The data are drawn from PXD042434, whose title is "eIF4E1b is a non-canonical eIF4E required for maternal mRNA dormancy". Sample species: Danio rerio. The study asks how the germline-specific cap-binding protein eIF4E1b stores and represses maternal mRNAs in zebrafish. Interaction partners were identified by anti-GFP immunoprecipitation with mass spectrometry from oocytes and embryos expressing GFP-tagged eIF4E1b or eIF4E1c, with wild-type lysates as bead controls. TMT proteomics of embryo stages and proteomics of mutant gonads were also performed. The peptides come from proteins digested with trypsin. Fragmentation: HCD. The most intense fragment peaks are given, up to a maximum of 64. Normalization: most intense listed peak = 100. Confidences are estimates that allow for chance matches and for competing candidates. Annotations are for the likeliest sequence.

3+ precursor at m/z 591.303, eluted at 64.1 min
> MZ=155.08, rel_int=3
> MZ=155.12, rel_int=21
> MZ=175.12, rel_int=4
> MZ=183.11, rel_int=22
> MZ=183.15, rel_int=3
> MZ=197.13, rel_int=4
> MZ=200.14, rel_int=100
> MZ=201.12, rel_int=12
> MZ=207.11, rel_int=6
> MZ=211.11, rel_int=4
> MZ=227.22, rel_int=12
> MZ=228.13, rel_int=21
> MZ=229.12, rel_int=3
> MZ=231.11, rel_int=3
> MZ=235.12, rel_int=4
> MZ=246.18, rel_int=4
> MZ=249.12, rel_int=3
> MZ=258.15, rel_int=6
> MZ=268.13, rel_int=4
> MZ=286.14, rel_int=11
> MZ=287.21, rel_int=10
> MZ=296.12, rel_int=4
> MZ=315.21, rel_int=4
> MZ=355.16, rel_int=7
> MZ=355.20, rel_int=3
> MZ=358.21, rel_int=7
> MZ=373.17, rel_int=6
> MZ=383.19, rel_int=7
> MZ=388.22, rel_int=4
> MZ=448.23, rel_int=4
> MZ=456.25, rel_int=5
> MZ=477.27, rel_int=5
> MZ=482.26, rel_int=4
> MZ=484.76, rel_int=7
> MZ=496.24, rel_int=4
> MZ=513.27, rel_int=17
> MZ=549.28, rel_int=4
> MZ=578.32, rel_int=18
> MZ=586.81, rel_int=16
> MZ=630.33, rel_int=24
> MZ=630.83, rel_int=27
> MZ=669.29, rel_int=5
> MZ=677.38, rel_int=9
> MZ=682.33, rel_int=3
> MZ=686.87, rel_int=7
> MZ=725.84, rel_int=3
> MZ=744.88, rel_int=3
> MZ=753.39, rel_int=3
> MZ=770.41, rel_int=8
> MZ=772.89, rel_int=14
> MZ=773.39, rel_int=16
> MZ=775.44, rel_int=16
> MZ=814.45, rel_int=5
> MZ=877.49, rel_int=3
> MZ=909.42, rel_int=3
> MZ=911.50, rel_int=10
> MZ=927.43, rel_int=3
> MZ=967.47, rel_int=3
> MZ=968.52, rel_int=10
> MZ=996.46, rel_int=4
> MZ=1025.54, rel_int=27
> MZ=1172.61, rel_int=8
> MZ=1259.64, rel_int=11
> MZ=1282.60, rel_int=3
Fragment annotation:
155.08: int GP
183.11: int IS-H2O
200.14: a2
201.12: int IS
211.11: b2-NH3
228.13: b2
229.12: int DI
235.12: int PH
246.18: y2
258.15: int VTG
268.13: b3-NH3
286.14: int LGD
315.21: y3-H2O
373.17: int GDIS
456.25: y9²⁺
477.27: y5
484.76: y10²⁺
496.24: b5-NH3
513.27: b5
578.32: y6
586.81: y12²⁺
630.33: y13²⁺
630.83: y13²⁺ M+1
677.38: y7
686.87: y14²⁺
772.89: y16²⁺
773.39: y16²⁺ M+1
814.45: y8
911.50: y9
968.52: y10
1025.54: y11
1172.61: y12
1259.64: y13
ID: NLGDISFGGPHVTGSSVK
ID confidence: 0.99
Modified residues: none | Calculated mass: 1770.8901 Da | Cleavages seen: 12 of 17 | Species: Danio rerio | Order not shown by the fragments: N1-L2, G3-D4, G14-S16, V17-K18